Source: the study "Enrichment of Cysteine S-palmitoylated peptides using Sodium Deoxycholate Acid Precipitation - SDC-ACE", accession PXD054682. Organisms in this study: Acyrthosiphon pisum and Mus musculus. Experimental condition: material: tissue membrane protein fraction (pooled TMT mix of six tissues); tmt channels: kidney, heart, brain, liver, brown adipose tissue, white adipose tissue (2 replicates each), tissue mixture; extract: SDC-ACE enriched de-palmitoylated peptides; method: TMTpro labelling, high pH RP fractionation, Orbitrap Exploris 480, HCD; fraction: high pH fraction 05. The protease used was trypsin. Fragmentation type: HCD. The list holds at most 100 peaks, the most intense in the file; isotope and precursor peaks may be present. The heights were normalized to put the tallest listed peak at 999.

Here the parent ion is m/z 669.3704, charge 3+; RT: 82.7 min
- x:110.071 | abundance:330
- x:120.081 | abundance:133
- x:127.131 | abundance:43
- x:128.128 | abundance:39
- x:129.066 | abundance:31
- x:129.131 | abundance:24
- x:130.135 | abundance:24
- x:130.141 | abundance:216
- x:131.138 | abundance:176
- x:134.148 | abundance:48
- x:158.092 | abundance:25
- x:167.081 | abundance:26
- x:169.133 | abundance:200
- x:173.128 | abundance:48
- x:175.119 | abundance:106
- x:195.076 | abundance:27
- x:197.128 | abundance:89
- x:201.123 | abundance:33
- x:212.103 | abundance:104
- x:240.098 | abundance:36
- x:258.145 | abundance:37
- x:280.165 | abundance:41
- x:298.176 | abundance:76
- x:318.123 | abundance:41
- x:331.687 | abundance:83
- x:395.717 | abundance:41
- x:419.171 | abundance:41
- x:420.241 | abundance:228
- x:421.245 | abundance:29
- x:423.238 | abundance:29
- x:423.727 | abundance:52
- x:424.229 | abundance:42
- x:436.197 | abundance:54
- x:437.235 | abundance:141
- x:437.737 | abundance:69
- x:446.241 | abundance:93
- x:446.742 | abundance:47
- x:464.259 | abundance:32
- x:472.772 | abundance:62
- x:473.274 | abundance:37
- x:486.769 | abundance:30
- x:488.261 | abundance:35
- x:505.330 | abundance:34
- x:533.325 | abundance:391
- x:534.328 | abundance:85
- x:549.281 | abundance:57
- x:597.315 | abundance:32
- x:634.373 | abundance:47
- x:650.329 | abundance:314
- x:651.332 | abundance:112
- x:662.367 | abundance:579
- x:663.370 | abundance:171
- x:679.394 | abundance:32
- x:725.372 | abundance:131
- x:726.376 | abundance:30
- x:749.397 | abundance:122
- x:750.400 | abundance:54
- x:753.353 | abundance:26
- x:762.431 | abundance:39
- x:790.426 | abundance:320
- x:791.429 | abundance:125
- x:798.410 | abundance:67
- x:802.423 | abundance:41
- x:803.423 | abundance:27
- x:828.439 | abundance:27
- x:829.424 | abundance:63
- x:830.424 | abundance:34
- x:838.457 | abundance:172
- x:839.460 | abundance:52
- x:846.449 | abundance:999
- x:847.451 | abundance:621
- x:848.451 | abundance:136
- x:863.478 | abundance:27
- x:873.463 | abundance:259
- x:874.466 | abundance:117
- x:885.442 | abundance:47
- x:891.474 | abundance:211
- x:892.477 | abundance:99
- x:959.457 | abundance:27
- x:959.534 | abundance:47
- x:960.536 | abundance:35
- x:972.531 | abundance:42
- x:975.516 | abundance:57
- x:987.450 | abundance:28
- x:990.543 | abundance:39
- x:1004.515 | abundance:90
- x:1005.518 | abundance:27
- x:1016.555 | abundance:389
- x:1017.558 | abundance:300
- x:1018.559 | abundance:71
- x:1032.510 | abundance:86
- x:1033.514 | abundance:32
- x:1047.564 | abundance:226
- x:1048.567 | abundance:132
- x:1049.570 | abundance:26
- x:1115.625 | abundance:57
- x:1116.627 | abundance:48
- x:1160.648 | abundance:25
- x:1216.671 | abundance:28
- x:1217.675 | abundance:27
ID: [+304.2071]-DIEQTVGLPVTLTC[+57.0215]R (0.99)
PTMs: a TMTpro tag on the N-terminus and carbamidomethylation on C14; Monoisotopic mass: 2005.0839 Da; Share of listed intensity explained: 78%; Protein's organism: Mus musculus; Order not shown by the fragments: T13-C14
Ions assigned: 127.131 = reporter | 128.128 = reporter | 129.131 = reporter | 130.135 = reporter | 130.141 = reporter | 131.138 = reporter | 134.148 = reporter | 158.092 = y1-NH3 | 169.133 = int PV-CO | 173.128 = int TV-CO | 175.119 = y1 | 197.128 = int PV | 201.123 = int TV | 258.145 = int TVG | 280.165 = int PVT-H2O | 298.176 = int PVT | 318.123 = y2-NH3 | 419.171 = y3-NH3 | 420.241 = b1 | 421.245 = b1+i | 423.727 = y7²⁺ | 424.229 = y7²⁺+i | 436.197 = y3 | 505.330 = a2 | 533.325 = b2 | 534.328 = b2+i | 549.281 = y4 | 634.373 = a3 | 650.329 = y5 | 651.332 = y5+i | 662.367 = b3 | 663.370 = b3+i | 749.397 = y6 | 750.400 = y6+i | 762.431 = a4 | 790.426 = b4 | 791.429 = b4+i | 828.439 = y7-H2O | 829.424 = y7-NH3 | 830.424 = y7-NH3+i | 846.449 = y7 | 847.451 = y7+i | 848.451 = y7+2i | 863.478 = a5 | 873.463 = b5-H2O | 874.466 = b5-H2O+i | 891.474 = b5 | 892.477 = b5+i | 959.534 = y8 | 960.536 = y8+i | 972.531 = b6-H2O | 990.543 = b6 | 1016.555 = y9 | 1017.558 = y9+i | 1018.559 = y9+2i | 1047.564 = b7 | 1048.567 = b7+i | 1049.570 = b7+2i | 1115.625 = y10 | 1116.627 = y10+i | 1160.648 = b8 | 1216.671 = y11 | 1217.675 = y11+i